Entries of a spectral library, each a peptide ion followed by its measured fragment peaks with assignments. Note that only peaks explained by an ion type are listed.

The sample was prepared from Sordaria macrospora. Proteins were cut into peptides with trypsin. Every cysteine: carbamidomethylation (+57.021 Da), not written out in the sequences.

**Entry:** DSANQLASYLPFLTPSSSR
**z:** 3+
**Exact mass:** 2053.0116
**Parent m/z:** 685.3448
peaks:
175.071: 3 = a2
175.119: 2 = y1
243.108: 5 = int. NQ
245.128: 15 = y2-NH3
256.092: 3 = b3-H2O
267.136: 6 = y5²⁺
304.128: 4 = int. ASY-H2O
322.139: 2 = int. ASY
358.212: 7 = int. LPF
436.214: 2 = y4
459.258: 4 = int. PFLT
487.259: 4 = y9-H2O²⁺
496.261: 10 = y9²⁺
499.180: 2 = b5-NH3
516.207: 4 = b5
533.267: 45 = y5
612.263: 3 = b6-NH3
629.288: 6 = b6
634.315: 33 = y6
700.317: 2 = b7
747.400: 30 = y7
769.341: 6 = b8-H2O
770.329: 2 = b8-NH3
787.357: 3 = b8
894.466: 21 = y8
932.407: 6 = b9-H2O
933.395: 2 = b9-NH3
950.415: 6 = b9
973.516: 9 = y9-H2O
991.520: 100 = y9
1045.493: 2 = b10-H2O
1063.499: 5 = b10
Chance of being right: 99%

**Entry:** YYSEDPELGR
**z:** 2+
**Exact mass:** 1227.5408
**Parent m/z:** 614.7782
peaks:
86.094: 4 = immonium L/I
136.076: 75 = immonium Y
175.119: 3 = y1
189.087: 2 = int. SE-CO
217.082: 2 = int. SE
223.108: 1 = int. YS-CO
227.102: 2 = int. PE
232.141: 3 = y2
251.103: 2 = int. YS
286.164: 1 = y5²⁺
299.139: 70 = a2
327.134: 11 = b2
332.109: 3 = int. SED
345.224: 8 = y3
396.154: 2 = b3-H2O
414.167: 3 = b3
554.295: 2 = y5-NH3
571.320: 100 = y5
686.347: 12 = y6
815.389: 10 = y7
884.404: 3 = y8-H2O
902.422: 70 = y8
1047.467: 1 = y9-H2O
1065.483: 9 = y9
Chance of being right: 99%